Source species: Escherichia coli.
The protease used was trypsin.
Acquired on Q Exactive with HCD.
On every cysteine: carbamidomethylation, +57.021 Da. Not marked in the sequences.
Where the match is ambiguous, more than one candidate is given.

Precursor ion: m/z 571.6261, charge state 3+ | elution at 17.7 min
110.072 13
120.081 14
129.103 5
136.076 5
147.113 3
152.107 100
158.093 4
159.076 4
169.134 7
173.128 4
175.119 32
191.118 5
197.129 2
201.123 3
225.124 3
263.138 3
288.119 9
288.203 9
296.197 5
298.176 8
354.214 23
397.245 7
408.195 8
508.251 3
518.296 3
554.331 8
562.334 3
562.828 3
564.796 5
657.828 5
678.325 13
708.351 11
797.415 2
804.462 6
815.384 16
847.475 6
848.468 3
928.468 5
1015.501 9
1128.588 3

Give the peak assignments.
y1 = 175.119; y2 = 288.203; y4 = 518.296; y5 = 678.325; y6 = 815.384; y6(2+) = 408.195; y7 = 928.468; y8 = 1015.501; y8(2+) = 508.251; y9 = 1128.588; y9(2+) = 564.796; y11(2+) = 657.828; y12(2+) = 708.351; b2 = 298.176; y1-NH3 = 158.093; y13-H2O(2+) = 797.415; int. TGE = 288.119; Imm-H = 110.072

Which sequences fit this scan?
{"TK[Crotonyl]TGELSIHCTELR": 0.99}

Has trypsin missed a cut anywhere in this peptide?
No missed cleavages.

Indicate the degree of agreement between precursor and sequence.
The m/z calculates to 571.6260, so the error is +0.1 ppm.

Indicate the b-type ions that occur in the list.
b2.

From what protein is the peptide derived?
Lysine--tRNA ligase (lysS, Q8XD57), residues 131 to 144.